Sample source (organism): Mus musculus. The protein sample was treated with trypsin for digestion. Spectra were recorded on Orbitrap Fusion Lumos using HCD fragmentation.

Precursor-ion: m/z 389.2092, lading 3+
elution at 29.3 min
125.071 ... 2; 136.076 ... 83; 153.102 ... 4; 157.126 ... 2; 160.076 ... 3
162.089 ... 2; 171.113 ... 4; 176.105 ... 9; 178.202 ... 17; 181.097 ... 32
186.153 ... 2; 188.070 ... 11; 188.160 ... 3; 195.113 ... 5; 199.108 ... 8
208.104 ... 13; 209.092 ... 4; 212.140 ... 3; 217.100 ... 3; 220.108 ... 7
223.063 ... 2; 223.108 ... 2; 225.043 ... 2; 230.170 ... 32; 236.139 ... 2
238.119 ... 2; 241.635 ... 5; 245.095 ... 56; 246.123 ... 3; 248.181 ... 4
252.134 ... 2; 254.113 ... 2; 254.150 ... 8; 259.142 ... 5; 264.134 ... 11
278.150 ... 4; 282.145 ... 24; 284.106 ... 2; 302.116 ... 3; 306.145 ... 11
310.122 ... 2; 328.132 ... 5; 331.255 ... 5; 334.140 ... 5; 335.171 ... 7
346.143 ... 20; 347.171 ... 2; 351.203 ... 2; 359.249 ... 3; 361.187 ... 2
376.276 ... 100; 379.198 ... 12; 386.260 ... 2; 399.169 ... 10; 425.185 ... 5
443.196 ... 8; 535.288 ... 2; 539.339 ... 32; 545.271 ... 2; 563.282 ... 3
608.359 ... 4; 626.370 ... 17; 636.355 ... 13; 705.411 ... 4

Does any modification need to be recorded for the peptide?
The answer is yes: oxidation on M1 and a TMT 6/10/11-plex tag on K8.

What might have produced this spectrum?
M[Oxidation]PTPPSYK[TMT6plex] (confidence 95%)

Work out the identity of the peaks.
376.276 → y1
539.339 → y2
626.370 → y3
245.095 → b2
346.143 → b3
443.196 → b4
359.249 → y1-NH3
608.359 → y3-H2O
705.411 → y4-H2O
181.097 → b2-CH4SO
282.145 → b3-CH4SO
328.132 → b3-H2O
379.198 → b4-CH4SO
425.185 → b4-H2O
563.282 → b6-CH4SO
217.100 → a2
171.113 → internal PT-CO
195.113 → internal PP
199.108 → internal PT
136.076 → immonium Y
230.170 → cleaved tag

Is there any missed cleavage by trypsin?
None were missed.

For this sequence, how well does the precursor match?
The error is +0.5 ppm relative to the theoretical m/z of 389.2090.

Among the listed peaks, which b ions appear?
b2, b3 and b4.

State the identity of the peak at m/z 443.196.
The ion at m/z 443.196 is b4, corresponding to the first 4 residues (MPTP), charge 1+.